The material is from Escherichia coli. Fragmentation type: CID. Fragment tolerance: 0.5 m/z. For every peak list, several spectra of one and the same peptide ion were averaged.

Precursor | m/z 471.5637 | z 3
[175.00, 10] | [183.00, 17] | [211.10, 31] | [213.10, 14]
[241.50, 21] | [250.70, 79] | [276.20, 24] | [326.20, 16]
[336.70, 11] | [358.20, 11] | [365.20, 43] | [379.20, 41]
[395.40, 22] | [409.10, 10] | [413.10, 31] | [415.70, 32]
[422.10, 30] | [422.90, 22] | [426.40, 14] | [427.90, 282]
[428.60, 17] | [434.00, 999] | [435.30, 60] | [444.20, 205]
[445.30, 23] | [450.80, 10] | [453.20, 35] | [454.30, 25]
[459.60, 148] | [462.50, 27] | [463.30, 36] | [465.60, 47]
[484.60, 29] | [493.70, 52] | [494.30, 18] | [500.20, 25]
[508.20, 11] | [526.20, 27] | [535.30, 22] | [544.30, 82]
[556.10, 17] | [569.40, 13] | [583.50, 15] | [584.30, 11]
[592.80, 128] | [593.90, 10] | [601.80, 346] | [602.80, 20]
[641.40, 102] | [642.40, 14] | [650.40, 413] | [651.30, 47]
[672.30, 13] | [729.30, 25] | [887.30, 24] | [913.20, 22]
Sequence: LPDTVGTGGDSHTR [99%]
Mods: none; Theoretical neutral mass: 1411.6692 Da; Share of listed intensity explained: 78%; Cleavages seen: 10 of 13; Protein: Aconitate hydratase B (acnB, P36683); Order not fixed by the main ion series: G8-D10, T13-R14
Matched peaks: 276.20 [y(2)]; 413.10 [y(3)]; 500.20 [y(4)]; 250.70 [y(4)²⁺]; 729.30 [y(7)]; 365.20 [y(7)²⁺]; 415.70 [y(8)²⁺]; 887.30 [y(9)]; 444.20 [y(9)²⁺]; 493.70 [y(10)²⁺]; 544.30 [y(11)²⁺]; 601.80 [y(12)²⁺]; 650.40 [y(13)²⁺]; 434.00 [y(13)³⁺]; 211.10 [b(2)]; 526.20 [b(5)]; 913.20 [b(10)]; 592.80 [y(12)-H2O²⁺]; 641.40 [y(13)-H2O²⁺]; 427.90 [y(13)-H2O³⁺]; 465.60 [prec-H2O³⁺]